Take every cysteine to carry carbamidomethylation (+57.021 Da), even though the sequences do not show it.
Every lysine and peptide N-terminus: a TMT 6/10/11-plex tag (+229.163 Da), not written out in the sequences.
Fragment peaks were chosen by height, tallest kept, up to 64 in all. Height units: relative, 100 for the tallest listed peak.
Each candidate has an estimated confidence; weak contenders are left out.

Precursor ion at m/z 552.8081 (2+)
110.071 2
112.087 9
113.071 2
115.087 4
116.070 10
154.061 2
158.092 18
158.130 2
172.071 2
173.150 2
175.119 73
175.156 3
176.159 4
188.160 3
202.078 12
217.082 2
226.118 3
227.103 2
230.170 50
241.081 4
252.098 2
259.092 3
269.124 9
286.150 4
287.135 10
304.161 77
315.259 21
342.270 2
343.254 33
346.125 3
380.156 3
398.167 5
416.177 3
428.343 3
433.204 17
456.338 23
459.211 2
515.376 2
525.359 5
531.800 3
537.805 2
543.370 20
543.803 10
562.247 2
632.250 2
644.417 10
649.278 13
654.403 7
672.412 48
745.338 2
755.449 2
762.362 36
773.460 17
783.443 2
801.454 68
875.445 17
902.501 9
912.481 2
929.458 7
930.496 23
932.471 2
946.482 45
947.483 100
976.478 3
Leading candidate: ILSEEER (possible, 60%); or LLSEEER (possible, 40%)
Precursor neutral mass: 1103.602 Da
Peak assignments for the first candidate:
175.119 → y1 +R
304.161 → y2 +E
433.204 → y3 +E
562.247 → y4 +E
649.278 → y5 +S
762.362 → y6 +L
343.254 → b1 +I
456.338 → b2 +L
543.370 → b3 +S
672.412 → b4 +E
801.454 → b5 +E
930.496 → b6 +E
158.092 → y1-NH3
286.150 → y2-H2O
287.135 → y2-NH3
416.177 → y3-NH3
632.250 → y5-NH3
745.338 → y6-NH3
525.359 → b3-H2O
654.403 → b4-H2O
783.443 → b5-H2O
912.481 → b6-H2O
315.259 → a1
428.343 → a2
515.376 → a3
644.417 → a4
773.460 → a5
902.501 → a6
543.803 → parent-H2O 2+
217.082 → internal SE
241.081 → internal EE-H2O
259.092 → internal EE
346.125 → internal SEE
459.211 → internal LSEE
112.087 → imm. R-NH3
230.170 → intact tag

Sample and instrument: The material is from Chryseobacterium sp. P567. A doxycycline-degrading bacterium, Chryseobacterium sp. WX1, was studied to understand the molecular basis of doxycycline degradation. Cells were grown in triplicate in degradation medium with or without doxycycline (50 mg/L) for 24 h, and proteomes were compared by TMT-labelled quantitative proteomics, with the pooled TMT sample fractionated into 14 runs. Experimental condition: strain: WX1; material: cells; time: 24 h; medium: doxycycline degradation medium. Protease: trypsin. Setup: Orbitrap Exploris 480, HCD.